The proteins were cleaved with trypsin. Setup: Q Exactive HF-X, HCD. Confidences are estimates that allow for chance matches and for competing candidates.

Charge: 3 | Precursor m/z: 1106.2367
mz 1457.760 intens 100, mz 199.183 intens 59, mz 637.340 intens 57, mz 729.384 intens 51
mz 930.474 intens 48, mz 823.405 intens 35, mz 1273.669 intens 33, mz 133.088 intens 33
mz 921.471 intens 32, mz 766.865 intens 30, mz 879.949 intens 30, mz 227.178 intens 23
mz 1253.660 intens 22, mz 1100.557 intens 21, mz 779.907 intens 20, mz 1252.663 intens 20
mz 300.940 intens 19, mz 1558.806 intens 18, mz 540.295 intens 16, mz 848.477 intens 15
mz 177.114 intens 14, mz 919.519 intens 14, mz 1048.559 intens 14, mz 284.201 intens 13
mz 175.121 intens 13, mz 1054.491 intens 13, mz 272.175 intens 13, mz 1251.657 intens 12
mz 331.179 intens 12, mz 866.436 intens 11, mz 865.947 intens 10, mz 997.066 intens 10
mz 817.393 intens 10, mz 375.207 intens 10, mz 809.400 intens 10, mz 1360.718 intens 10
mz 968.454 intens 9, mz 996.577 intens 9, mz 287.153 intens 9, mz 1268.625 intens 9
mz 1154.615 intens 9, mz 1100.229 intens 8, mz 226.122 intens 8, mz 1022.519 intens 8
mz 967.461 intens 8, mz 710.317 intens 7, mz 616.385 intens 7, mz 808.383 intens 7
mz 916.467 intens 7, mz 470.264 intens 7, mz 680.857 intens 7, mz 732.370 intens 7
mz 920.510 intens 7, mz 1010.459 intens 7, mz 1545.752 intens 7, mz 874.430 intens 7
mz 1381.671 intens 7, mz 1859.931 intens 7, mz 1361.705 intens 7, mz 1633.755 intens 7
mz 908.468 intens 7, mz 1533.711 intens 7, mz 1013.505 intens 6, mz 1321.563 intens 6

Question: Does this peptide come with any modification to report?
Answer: Nope.

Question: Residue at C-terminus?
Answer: Arginine, R.

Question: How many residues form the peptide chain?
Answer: 30 residues long.

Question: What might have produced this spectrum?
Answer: LIGADDFYDKHAGELLTPSPQEATMTNLIR (prob. 0.99)

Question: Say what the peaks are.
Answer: {"y1": 175.12, "a2": 199.18, "int PQ": 226.12, "b2": 227.18, "b3": 284.20, "b5": 470.26, "y5": 616.39, "y11++": 637.34, "y12++": 680.86, "y13++": 729.38, "b7": 732.37, "b14++": 766.87, "y14++": 779.91, "b15++": 823.41, "y7": 848.48, "b16++": 879.95, "y8": 919.52, "b17-H2O++": 921.47, "b17++": 930.47, "b9": 1010.46, "b19-H2O++": 1013.51, "b19++": 1022.52, "y9": 1048.56, "prec-H2O+++": 1100.23, "prec-NH3+++": 1100.56, "y11": 1273.67, "y13": 1457.76, "y28++": 1545.75, "y14": 1558.81, "b17": 1859.93}

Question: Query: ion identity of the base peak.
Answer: m/z 1457.760, ion y13, the last 13 residues (PSPQEATMTNLIR), charge 1+.

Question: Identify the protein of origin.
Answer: Ribosome biogenesis GTPase YqeH (yqeH, A0AB35FXV2, Leuconostoc gelidum), residues 309 to 338.

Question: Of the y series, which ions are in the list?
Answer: y1, y5, y7, y8, y9, y11, y12, y13, y14 and y28.